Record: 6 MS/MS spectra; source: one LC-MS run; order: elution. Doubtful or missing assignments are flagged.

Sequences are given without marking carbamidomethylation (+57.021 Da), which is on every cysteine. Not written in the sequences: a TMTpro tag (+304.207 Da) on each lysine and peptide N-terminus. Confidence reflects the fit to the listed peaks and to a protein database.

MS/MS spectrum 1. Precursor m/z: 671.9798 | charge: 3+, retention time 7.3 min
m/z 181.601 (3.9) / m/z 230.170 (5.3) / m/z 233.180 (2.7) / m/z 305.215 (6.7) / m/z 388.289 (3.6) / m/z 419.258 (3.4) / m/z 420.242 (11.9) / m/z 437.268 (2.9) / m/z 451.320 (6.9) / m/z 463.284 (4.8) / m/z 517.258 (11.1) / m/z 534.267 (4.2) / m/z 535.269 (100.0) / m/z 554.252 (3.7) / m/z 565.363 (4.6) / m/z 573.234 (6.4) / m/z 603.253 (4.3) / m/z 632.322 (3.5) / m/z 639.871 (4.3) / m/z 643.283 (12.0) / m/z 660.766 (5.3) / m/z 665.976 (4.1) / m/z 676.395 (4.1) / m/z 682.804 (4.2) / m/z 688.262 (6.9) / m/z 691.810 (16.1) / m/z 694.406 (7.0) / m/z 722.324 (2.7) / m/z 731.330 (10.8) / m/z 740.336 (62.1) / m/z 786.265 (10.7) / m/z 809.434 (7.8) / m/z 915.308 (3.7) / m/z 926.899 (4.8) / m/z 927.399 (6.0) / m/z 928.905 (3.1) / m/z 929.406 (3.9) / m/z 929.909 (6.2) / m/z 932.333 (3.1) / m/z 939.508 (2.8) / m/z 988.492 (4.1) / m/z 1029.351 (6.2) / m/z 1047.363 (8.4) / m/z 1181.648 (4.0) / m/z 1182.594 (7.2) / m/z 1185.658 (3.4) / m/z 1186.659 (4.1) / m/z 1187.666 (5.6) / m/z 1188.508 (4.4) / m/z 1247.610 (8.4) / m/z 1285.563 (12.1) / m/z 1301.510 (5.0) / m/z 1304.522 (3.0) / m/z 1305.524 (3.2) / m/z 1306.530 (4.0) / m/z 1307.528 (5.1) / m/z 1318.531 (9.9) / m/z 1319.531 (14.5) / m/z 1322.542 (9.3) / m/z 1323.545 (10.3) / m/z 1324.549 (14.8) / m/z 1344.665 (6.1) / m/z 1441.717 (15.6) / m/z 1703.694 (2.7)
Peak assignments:
451.320 y1 +K
565.363 y2 +N
694.406 y3 +E
809.434 y4 +D
1188.508 y7 +PE(ca)D
1285.563 y8 +P
643.283 y8++
691.810 y9++ +P
740.336 y10++ +P
420.242 b1 +D
535.269 b2 +D
632.322 b3 +P
676.395 y3-H2O
682.804 y9-H2O++
731.330 y10-H2O++
517.258 b2-H2O
665.976 p-H2O+++
305.215 intact tag
Assignment: DDPPPPEDDENK + a calcium ion in place of two protons (+37.947 Da) (site open) (very likely, 90%)

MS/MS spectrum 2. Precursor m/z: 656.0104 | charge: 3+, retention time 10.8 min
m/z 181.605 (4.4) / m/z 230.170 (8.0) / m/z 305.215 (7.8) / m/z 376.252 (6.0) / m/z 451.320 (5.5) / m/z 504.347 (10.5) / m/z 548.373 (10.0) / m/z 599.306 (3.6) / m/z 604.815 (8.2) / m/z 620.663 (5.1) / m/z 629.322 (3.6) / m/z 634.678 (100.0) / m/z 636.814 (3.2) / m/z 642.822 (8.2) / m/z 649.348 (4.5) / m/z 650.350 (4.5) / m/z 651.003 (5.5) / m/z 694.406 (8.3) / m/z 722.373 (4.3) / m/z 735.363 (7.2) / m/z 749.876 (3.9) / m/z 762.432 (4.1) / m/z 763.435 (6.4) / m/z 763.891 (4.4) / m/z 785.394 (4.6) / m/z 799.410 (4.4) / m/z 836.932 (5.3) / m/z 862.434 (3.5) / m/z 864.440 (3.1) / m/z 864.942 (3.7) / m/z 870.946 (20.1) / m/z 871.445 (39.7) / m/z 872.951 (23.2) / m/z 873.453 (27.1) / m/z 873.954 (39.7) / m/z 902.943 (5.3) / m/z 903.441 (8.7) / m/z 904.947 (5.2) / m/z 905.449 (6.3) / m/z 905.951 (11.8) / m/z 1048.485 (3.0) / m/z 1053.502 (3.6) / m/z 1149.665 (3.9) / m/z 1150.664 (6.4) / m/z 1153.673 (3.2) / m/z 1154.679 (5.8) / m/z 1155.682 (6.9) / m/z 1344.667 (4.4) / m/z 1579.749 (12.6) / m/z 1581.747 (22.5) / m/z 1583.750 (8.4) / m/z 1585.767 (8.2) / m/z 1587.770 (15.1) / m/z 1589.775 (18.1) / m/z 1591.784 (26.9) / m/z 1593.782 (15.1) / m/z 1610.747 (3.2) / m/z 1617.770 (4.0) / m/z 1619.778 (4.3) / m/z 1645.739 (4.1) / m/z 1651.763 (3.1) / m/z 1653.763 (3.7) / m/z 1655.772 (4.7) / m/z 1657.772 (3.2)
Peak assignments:
451.320 y1 +K
694.406 y3 +NE
629.322 y8++
1344.667 y9 +S
722.373 y10++ +V
376.252 b1 +A
634.678 p-CH4SO+++
305.215 intact tag
Assignment: AM(ox)VSNAQLDNEK + a sodium ion in place of a proton (+21.982 Da) (site open) (long shot, 30%)

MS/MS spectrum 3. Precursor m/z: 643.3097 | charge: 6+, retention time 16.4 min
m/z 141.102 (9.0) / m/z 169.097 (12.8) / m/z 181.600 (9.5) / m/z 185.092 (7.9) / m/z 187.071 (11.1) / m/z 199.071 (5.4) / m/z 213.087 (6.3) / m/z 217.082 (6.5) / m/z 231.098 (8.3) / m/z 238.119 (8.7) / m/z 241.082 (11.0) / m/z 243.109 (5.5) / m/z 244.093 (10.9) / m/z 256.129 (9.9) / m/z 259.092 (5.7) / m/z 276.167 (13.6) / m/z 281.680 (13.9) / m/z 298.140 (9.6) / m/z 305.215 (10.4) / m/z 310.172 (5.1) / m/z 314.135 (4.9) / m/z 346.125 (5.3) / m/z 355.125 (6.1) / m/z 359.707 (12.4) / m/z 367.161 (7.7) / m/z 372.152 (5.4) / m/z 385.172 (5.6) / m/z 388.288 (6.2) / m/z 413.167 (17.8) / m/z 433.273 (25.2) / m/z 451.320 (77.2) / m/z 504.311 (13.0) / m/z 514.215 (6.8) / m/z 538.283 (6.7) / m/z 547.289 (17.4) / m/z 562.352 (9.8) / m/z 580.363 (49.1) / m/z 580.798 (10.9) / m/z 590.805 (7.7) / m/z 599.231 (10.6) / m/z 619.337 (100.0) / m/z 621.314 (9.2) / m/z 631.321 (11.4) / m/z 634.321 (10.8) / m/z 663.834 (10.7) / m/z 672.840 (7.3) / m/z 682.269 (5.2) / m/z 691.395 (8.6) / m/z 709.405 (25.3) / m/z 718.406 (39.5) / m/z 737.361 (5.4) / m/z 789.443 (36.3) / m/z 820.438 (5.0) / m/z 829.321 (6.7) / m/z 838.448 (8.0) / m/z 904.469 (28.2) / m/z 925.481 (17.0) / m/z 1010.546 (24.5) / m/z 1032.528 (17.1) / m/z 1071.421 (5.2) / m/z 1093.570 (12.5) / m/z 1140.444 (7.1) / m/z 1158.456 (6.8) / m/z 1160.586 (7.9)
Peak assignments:
451.320 y1 +K
580.363 y2 +E
709.405 y3 +E
838.448 y4 +E
925.481 y5 +S
1093.570 y7 +PA
547.289 y7++
590.805 y8++ +S
433.273 b1 +Q
504.311 b2 +A
619.337 b3 +D
718.406 b4 +V
789.443 b5 +A
904.469 b6 +D
1032.528 b7 +Q
1160.586 b8 +Q
562.352 y2-H2O
281.680 y2-H2O++
691.395 y3-H2O
820.438 y4-H2O
538.283 y7-H2O++
141.102 PA-CO internal
169.097 PA internal
185.092 SP internal
187.071 AD internal
199.071 SE-H2O internal
213.087 TE-H2O internal
217.082 SE internal
231.098 TE internal
238.119 SPA-H2O internal
241.082 EE-H2O internal
243.109 NQ internal
244.093 DQ internal
256.129 SPA internal
259.092 EE internal
298.140 PAE internal
346.125 SEE internal
372.152 DQQ internal
385.172 PASE internal
413.167 PAEN(deam) internal
514.215 PASEE internal
599.231 PAEN(deam)GE internal
305.215 intact tag
Assignment: QADVADQQTTELPAEN(deam)GETENQSPASEEEK (likely, 70%); QADVADQQTTELPAENGETEN(deam)QSPASEEEK (long shot, 15%)

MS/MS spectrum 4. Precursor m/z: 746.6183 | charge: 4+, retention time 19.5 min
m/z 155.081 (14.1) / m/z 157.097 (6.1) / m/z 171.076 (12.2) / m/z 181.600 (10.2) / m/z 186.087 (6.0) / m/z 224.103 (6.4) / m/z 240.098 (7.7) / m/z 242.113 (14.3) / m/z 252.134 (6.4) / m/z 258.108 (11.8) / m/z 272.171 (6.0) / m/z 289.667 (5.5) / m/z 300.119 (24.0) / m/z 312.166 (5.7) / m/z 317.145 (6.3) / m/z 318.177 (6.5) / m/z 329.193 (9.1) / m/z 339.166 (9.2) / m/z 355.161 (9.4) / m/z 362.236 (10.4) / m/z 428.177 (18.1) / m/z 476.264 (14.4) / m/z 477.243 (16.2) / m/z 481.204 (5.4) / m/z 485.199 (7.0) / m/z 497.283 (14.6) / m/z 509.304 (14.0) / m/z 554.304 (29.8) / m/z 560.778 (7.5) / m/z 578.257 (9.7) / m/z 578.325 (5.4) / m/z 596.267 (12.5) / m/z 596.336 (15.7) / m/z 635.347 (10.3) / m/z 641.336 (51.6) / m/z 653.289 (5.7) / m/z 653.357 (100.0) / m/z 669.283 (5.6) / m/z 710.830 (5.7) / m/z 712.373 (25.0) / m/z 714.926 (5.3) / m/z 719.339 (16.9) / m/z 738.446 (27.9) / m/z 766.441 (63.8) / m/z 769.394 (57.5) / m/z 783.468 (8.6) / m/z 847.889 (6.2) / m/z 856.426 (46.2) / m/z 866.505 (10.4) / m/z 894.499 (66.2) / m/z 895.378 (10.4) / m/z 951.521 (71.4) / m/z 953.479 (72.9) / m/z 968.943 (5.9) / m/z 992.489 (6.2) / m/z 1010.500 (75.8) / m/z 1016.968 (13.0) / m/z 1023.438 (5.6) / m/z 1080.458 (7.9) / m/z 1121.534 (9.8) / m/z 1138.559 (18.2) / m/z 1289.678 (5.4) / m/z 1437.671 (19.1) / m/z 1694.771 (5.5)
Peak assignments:
272.171 y2 +PR
329.193 y3 +G
497.283 y5 +PA
554.304 y6 +G
641.336 y7 +S
712.373 y8 +A
769.394 y9 +G
856.426 y10 +S
953.479 y11 +P
477.243 y11++
1010.500 y12 +G
1138.559 y13 +Q
1437.671 y16 +P(ox)GE
719.339 y16++
1694.771 y19 +P(ox)GS
847.889 y19++
1016.968 y23++
362.236 b1 +G
509.304 b2 +F
596.336 b3 +S
653.357 b4 +G
766.441 b5 +L
894.499 b6 +Q
951.521 b7 +G
1289.678 b11
312.166 y3-NH3
992.489 y12-H2O
1121.534 y13-NH3
560.778 y13-H2O++
710.830 y16-NH3++
578.325 b3-H2O
635.347 b4-H2O
738.446 a5
866.505 a6
155.081 GP internal
171.076 P(ox)G internal
186.087 QG internal
224.103 PGS-H2O internal
240.098 EQ-H2O internal
242.113 PGS internal
252.134 GPP internal
258.108 EQ internal
300.119 P(ox)GE internal
339.166 PPGS internal
355.161 PGSP(ox) internal
428.177 P(ox)GEQ internal
485.199 P(ox)GEQG internal
Assignment: GFSGLQGPPGSP(ox)GSP(ox)GEQGPSGASGPAGPR (likely, 70%)

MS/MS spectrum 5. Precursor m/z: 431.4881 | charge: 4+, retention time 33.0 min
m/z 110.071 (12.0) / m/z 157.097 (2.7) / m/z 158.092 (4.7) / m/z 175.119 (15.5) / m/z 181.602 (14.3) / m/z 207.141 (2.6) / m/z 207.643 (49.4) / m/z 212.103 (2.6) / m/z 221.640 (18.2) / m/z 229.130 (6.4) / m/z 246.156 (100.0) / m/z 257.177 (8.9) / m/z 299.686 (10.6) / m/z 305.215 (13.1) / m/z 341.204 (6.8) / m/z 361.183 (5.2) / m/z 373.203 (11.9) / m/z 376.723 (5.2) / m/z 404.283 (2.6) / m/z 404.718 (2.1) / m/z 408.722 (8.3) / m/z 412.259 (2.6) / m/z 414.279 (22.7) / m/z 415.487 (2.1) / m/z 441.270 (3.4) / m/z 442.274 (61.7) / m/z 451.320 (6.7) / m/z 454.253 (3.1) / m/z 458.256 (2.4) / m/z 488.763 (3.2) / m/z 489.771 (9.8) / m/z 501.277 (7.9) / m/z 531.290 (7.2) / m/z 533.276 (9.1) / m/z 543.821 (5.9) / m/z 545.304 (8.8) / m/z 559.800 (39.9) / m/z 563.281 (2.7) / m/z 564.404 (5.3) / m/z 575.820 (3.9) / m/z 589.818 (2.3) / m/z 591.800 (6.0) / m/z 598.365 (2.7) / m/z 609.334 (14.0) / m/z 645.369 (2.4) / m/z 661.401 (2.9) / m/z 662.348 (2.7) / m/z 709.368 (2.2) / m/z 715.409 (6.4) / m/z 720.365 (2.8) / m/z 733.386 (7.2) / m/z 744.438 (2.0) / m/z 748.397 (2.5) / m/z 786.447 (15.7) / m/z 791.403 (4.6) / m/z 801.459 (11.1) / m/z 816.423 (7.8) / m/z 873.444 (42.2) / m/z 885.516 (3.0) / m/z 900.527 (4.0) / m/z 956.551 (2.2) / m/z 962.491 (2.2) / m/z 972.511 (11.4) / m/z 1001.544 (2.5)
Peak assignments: -
Assignment: none found

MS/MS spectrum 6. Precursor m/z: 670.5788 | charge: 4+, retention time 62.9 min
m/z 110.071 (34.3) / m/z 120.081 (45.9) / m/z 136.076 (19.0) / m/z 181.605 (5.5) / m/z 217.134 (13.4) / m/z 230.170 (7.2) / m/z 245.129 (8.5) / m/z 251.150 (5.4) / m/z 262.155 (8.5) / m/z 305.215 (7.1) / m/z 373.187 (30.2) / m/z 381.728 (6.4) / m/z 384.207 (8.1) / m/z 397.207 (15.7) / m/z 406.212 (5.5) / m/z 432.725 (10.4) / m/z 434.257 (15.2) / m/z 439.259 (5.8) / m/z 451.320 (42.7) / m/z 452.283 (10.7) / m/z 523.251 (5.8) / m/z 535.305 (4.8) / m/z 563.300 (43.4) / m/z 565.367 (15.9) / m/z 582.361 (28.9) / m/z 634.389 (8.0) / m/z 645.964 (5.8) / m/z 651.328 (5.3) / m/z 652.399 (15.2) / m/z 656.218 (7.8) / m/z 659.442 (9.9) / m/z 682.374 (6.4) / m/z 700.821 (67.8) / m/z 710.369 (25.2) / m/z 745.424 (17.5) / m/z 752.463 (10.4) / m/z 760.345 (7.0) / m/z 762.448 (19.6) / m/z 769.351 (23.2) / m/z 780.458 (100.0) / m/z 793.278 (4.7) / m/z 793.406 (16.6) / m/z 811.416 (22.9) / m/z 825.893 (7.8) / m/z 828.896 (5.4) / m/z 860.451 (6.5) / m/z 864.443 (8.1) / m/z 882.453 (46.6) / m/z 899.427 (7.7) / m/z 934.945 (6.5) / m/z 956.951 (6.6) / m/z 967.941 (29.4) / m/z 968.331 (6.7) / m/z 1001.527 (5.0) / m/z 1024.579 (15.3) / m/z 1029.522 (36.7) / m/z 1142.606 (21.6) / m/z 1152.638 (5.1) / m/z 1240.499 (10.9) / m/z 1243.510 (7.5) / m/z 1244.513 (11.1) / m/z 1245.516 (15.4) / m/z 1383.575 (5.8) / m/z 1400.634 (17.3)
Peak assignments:
451.320 y1 +K
582.361 y2 +M
745.424 y3 +Y
860.451 y4 +D
1400.634 y8
700.821 y8++
769.351 y9++ +H
825.893 y10++ +L
899.427 y11++ +F
934.945 y12++ +A
434.257 b1 +E
563.300 b2 +E
710.369 b3 +F
811.416 b4 +T
882.453 b5 +A
1029.522 b6 +F
1142.606 b7 +L
828.896 b11++
967.941 b13++ +YD
760.345 y9-H2O++
793.406 b4-H2O
864.443 b5-H2O
535.305 a2
682.374 a3
1001.527 a6
251.150 LH internal
656.218 PEE(na)YD internal
110.071 imm(H)
120.081 imm(F)
136.076 imm(Y)
305.215 intact tag
Assignment: EEFTAFLHPEEYDYMK and a sodium ion in place of a proton (+21.982 Da), position not fixed by the fragments (very likely, 90%)

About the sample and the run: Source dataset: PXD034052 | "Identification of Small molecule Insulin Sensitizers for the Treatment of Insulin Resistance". The sample under study is from Mus musculus. The study develops a luminescence-based high-throughput assay for GLUT4 translocation and identifies a small-molecule insulin sensitizer that acts through Unc119 proteins, independently of PPAR. Proteomics samples were TMTpro 16-plex labelled, pooled and fractionated, so each run holds a mix of conditions. Reduction, alkylation, SP3 cleanup, trypsin/Lys-C digestion, TMTpro-16plex labelling, pooling, basic pH reverse-phase fractionation (24 fractions, 12 analysed), stage-tip desalting, LC-MS/MS on Orbitrap Eclipse. Conditions of this sample: multiplex: pooled TMTpro-16plex channels of mixed experimental conditions. Digestion was done with trypsin. Measured on Orbitrap Eclipse (HCD).